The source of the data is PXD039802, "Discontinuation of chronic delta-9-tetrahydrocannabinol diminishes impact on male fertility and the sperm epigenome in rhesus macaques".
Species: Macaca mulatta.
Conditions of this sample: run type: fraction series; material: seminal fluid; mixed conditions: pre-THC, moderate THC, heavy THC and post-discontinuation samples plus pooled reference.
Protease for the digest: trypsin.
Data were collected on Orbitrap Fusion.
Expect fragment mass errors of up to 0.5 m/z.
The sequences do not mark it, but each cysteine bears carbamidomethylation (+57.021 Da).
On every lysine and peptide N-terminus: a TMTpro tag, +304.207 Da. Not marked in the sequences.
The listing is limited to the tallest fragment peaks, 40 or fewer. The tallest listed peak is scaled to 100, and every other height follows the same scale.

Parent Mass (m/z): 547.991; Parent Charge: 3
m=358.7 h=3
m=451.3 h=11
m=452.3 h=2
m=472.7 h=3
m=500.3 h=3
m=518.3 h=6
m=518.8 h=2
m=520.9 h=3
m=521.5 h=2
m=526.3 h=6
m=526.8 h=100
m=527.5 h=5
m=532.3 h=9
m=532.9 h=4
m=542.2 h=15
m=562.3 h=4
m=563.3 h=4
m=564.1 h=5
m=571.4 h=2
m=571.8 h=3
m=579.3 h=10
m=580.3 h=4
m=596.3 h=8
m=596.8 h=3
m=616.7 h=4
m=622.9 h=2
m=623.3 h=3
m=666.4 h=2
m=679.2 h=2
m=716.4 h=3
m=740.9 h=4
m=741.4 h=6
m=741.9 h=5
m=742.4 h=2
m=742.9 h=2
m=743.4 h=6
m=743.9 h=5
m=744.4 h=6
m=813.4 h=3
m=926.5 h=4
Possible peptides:
1) VYVM(+15.99)LHQK [0.99]
Mods: oxidation on M4 | Intensity explained: 26% | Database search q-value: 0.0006 | From protein: Zona pellucida binding protein (ZPBP, A0A5F7Z7R6) | Residues: 72-79 | Species: Macaca mulatta | Measured neutral mass: 1640.951 Da | Stretches of unproven order: V1-V3
Annotated peaks:
y1	451.3
y1 isotope	452.3
b6++	532.3
precursor-H2O+++	542.2
y2	579.3
y2 isotope	580.3
b7++	596.3
b3	666.4
y3	716.4
b4	813.4
b5	926.5